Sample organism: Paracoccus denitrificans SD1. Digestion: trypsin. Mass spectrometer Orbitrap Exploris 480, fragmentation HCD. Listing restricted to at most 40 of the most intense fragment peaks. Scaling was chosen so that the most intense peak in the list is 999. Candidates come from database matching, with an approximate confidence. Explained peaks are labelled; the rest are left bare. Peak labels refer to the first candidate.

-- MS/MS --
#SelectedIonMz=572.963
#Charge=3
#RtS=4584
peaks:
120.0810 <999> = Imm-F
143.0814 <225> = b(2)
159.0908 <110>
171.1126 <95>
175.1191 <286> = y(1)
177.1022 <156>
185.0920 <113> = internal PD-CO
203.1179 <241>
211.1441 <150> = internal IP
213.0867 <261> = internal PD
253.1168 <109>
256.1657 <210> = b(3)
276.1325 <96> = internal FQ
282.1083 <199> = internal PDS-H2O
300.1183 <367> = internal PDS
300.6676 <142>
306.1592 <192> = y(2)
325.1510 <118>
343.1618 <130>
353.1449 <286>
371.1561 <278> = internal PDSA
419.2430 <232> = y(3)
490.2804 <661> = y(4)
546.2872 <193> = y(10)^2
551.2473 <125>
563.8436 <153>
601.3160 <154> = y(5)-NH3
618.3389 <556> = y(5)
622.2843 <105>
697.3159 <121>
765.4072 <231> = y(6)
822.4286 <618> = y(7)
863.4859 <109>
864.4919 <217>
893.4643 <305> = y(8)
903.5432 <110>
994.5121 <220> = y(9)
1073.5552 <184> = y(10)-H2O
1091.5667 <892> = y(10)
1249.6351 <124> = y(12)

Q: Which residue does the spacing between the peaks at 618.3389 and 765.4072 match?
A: A residue mass of 147.0684, that of phenylalanine (F), matches the observed gap of 147.0683.

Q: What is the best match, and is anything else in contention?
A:
* AAIPDSAPTAGFQALMR, 99%

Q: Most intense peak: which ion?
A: Assignment for m/z 120.0810: Imm-F, i.e. the immonium ion of phenylalanine.